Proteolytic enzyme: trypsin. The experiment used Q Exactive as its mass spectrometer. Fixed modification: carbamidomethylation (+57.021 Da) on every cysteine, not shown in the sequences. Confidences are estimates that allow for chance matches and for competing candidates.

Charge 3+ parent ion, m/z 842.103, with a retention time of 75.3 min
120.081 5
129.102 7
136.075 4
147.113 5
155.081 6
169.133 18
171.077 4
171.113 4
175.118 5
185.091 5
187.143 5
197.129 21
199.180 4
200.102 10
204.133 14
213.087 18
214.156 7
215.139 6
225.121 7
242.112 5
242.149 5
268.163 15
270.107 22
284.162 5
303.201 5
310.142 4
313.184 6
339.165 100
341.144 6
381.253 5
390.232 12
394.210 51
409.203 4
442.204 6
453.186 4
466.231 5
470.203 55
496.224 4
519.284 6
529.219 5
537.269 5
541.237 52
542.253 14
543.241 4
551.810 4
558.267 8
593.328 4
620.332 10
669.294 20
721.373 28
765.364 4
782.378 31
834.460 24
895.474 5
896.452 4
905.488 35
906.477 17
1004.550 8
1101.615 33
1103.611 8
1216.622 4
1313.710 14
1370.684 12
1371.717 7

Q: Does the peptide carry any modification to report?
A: Yes, it bears cyclisation to pyroglutamate on the N-terminus.

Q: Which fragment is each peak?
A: 129.10 (y1-H2O), 147.11 (y1), 155.08 (int GP), 171.11 (int VA), 185.09 (int PD-CO), 187.14 (int IT-CO), 197.13 (a2), 200.10 (int AQ), 204.13 (y2), 213.09 (int PD), 214.16 (int QI-CO), 215.14 (int IT), 225.12 (b2), 242.15 (int QI), 268.16 (int PVA), 270.11 (int GPD), 303.20 (y3), 313.18 (int AQI), 339.17 (b3), 341.14 (int AGPD), 390.23 (y4), 409.20 (int PDPV), 453.19 (b4-NH3), 470.20 (b4), 519.28 (y5), 541.24 (b5), 593.33 (int PDPVAI), 620.33 (y6), 669.29 (b6), 721.37 (y7), 765.36 (b7-NH3), 782.38 (b7), 834.46 (y8), 895.47 (b8), 905.49 (y9), 1004.55 (y10), 1101.62 (y11), 1216.62 (y12), 1313.71 (y13)

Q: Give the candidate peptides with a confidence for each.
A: (-17.03)-QLNMAQIITSAGPDPVAITTESVGK
Probability: 99%

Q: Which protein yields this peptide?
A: Phosphate-binding protein PstS 2 (pstS2, P9WGT9), residues 254 to 278.

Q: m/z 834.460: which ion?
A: m/z 834.460 is y8: the last 8 residues (ITTESVGK), charge 1+.